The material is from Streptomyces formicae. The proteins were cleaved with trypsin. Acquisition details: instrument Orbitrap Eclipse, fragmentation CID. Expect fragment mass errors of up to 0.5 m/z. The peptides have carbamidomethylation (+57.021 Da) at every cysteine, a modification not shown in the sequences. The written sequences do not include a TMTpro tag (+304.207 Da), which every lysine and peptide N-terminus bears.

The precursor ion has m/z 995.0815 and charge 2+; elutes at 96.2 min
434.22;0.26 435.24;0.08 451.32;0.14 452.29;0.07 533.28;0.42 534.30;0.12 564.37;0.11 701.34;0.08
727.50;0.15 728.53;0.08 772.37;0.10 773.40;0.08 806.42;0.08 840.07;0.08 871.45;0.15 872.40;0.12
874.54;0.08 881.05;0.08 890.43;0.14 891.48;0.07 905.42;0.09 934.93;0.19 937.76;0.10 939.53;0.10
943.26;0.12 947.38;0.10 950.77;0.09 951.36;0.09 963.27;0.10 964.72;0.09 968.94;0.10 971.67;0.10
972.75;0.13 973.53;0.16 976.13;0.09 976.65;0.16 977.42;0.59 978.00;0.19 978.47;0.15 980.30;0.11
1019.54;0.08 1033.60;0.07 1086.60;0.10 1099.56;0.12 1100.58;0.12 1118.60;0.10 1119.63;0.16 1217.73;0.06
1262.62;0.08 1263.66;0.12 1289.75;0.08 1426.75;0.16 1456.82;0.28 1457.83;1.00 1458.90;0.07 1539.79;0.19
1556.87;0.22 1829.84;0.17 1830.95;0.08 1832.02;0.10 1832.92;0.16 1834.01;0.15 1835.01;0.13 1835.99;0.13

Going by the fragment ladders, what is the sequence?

The precursor sits at m/z 995.0815 with charge 2+, so the neutral mass is 1988.148 Da.

With water plus a proton (19.018) as the starting point, the y ladder from the C-terminus reads:
y1 451.32: +432.30 = K(+304.21)
y2 564.37: +113.05 = L/I
y3 727.50: +163.13 = Y
y4 890.43: +162.93 = Y
y5 1019.54: +129.11 = E
y6 1118.60: +99.06 = V
y7 1217.73: +99.13 = V
y? 1456.82: +239.09 = residues left unassigned
From the last y ion to the intact peptide (MH+): 532.34 = possibly D + L/I, or E + V, or M + P, or N + N, after taking off the terminal +304.21 (order not shown)

Stepping through the b ions from the N-terminus, beginning from a proton (1.007):
b1 434.22: +433.21 = E with the terminal +304.21
b2 533.28: +99.06 = V
b4 701.34: +168.06 = possibly A + P (order not shown)
b5 772.37: +71.03 = A
b6 871.45: +99.08 = V
b8 1099.56: +228.11 = possibly D + L/I, or E + V, or M + P, or N + N (order not shown)
b9 1262.62: +163.06 = Y
Gap from the last b ion to MH+ - H2O: 708.53 = residues left unassigned

Result: EV[168.06]AVVEYYLK, incomplete where a mass is shown. L stands for leucine or isoleucine, which have the same mass.

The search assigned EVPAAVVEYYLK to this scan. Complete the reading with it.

168.06: PA, 168.090 by calculation
Peptide mass: 1988.148 Da (calculated).

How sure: high, 99%
Fragment annotation: 434.22 (b1); 435.24 (b1 isotope); 451.32 (y1); 533.28 (b2); 534.30 (b2 isotope); 564.37 (y2); 701.34 (b4); 727.50 (y3); 728.53 (y3 isotope); 772.37 (b5); 871.45 (b6); 890.43 (y4); 891.48 (y4 isotope); 1019.54 (y5); 1099.56 (b8); 1100.58 (y6-H2O); 1118.60 (y6); 1217.73 (y7); 1262.62 (b9); 1456.82 (y10)